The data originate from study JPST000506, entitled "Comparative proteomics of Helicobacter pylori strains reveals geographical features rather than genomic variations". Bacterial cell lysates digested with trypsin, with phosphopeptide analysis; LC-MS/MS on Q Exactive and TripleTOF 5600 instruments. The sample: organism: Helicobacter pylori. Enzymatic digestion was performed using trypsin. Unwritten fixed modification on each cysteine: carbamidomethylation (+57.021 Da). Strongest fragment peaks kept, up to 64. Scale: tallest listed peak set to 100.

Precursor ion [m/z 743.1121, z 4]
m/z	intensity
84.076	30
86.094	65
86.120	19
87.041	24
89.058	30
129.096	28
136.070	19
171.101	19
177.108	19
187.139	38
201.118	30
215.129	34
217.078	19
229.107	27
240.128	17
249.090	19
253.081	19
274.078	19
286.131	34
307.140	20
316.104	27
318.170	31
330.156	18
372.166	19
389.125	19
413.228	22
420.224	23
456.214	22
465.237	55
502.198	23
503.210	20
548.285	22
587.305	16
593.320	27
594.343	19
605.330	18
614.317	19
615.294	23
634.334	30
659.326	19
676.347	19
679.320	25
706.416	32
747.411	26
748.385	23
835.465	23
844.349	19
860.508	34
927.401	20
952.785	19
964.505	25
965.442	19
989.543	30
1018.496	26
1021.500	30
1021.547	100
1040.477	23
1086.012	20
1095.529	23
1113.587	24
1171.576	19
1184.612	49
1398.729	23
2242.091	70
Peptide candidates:
1) LGDTDLIAEVEHDYTIYGEELKFGGGK, strong, 90%
Mods: none | Monoisotopic mass: 2968.4342 Da | Precursor mass error: -5.0 ppm | Matched intensity: 33% | Bonds covered: 12 of 26 | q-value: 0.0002 | Protein's organism: Helicobacter pylori | Residues the ladder does not order: G2-L6, V10-Y14, T15-I16, L21-K22, F23-K27
Interpreted peaks:
mz,ion
465.237,y5
706.416,y7
835.465,y8
964.505,y9
1021.547,y10
1184.612,y11
1398.729,y13
1021.500,y18^2+
1086.012,y19^2+
2242.091,y20
952.785,y26^3+
615.294,b6
587.305,a6
389.125,int. GDTD
86.094,immonium L/I